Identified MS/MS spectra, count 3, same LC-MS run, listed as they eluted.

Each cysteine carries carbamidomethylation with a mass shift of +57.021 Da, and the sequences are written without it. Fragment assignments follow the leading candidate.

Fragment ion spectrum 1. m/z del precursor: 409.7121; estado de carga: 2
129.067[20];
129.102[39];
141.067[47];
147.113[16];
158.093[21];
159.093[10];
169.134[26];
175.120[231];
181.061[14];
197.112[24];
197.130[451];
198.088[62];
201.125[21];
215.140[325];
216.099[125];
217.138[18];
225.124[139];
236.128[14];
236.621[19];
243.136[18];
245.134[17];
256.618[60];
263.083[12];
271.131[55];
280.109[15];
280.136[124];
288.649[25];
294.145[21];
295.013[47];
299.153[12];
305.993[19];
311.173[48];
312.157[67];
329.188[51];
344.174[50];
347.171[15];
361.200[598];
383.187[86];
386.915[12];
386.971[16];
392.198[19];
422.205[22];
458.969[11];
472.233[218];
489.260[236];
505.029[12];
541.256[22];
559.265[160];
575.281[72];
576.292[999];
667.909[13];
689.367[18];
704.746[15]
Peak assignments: y1 175.120 | y2 361.200 | y3 489.260 | y4 576.292 | y4(2+) 288.649 | b2 243.136 | y1-NH3 158.093 | y2-NH3 344.174 | y3-NH3 472.233 | y4-NH3 559.265 | y4-NH3(2+) 280.136 | b2-H2O 225.124 | b3-H2O 312.157 | a2 215.140 | internal-SQ-H2O 198.088 | internal-LS 201.125 | internal-SQ 216.099 | imm(W) 159.093
ID: ELSQWR - secure

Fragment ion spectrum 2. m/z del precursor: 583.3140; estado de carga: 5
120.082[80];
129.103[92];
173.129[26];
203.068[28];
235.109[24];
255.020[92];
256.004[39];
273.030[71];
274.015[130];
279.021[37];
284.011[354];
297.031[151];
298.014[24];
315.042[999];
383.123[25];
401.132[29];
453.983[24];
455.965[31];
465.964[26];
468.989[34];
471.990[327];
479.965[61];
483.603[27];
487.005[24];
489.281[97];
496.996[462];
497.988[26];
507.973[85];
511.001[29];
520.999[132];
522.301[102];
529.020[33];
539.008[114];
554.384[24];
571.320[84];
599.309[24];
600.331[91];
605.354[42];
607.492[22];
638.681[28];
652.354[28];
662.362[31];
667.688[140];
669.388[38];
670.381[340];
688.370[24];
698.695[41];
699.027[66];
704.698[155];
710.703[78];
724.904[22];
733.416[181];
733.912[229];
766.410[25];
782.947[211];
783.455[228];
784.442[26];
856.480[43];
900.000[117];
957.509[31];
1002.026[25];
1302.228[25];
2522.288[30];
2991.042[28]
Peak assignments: y10(2+) 605.354 | y11(2+) 669.388 | y12(2+) 733.416 | y12(3+) 489.281 | y13(2+) 782.947 | y13(3+) 522.301 | y14(2+) 856.480 | y14(3+) 571.320 | y15(2+) 900.000 | y15(3+) 600.331 | y16(2+) 957.509 | y16(3+) 638.681 | y17(3+) 667.688 | y18(3+) 710.703 | b6 670.381 | b7 783.455 | y1-H2O 129.103 | y12-NH3(2+) 724.904 | b22-NH3 2522.288 | imm(F) 120.082 | y12(2+) 13C 733.912
ID: VKEIEAIESDSFVQQTFRSSKEVKK - probable

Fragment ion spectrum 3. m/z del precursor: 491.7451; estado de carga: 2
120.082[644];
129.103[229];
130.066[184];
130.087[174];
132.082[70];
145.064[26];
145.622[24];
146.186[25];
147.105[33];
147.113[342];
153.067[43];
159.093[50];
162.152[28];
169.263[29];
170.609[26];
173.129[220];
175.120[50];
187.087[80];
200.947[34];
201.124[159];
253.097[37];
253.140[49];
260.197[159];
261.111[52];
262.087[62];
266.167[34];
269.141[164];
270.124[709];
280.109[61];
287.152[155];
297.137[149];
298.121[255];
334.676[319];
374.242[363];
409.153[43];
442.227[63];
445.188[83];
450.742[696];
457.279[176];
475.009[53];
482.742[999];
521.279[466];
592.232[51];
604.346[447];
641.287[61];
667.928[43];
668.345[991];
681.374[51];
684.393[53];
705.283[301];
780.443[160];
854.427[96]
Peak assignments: y1 147.113 | y2 260.197 | y3 374.242 | y4 521.279 | y5 668.345 | y5(2+) 334.676 | y6 854.427 | y1-H2O 129.103 | y1-NH3 130.087 | y4-CH4SO 457.279 | y5-CH4SO 604.346 | b2-H2O 297.137 | b2-NH3 298.121 | b3-NH3 445.188 | b5-H2O 705.283 | a2 287.152 | prec-H2O(2+) 482.742 | internal-M(ox)N 262.087 | internal-FM(ox)N 409.153 | imm(F) 120.082 | imm(W) 159.093
ID: QWFM(ox)NLK - secure

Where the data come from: Sample from Homo sapiens. The proteins had been digested by trypsin. Dissociation method: HCD.